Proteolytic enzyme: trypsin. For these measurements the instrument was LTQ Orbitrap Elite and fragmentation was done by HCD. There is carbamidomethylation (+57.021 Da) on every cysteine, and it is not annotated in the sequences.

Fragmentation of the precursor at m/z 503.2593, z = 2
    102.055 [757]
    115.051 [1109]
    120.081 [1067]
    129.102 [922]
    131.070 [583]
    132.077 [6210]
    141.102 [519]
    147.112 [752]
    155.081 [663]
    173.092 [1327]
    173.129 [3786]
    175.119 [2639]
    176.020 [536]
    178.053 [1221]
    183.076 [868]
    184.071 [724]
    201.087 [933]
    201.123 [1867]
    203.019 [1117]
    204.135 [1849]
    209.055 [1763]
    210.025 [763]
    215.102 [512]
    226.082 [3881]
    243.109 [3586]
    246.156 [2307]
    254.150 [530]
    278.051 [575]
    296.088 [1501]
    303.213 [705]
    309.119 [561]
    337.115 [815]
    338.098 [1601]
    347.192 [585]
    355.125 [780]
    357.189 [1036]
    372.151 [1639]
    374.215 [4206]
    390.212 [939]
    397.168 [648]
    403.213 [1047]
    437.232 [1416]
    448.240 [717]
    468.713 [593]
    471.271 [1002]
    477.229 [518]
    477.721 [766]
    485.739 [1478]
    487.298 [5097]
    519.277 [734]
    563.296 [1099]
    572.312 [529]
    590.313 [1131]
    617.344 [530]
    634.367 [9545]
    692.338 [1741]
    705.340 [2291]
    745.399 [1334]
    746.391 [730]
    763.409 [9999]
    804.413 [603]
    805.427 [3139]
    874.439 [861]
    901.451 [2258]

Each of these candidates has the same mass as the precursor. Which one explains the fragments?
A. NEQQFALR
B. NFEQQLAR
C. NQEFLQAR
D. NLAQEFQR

C, i.e. NQEFLQAR. b and y ions that find a matching peak: 3 for A, 3 for B, 8 for C and 1 for D.

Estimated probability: 99%
Assigned peaks: 763.409 = y_6, 634.367 = y_5, 487.298 = y_4, 374.215 = y_3, 226.082 = b_2-NH3, 243.109 = b_2, 175.119 = y_1, 246.156 = y_2, 372.151 = b_3, 437.232 = y_7-H2O²⁺, 745.399 = y_6-H2O, 120.081 = imm F, 357.189 = y_3-NH3, 874.439 = y_7-NH3, 355.125 = b_3-NH3, 102.055 = imm E, 617.344 = y_5-NH3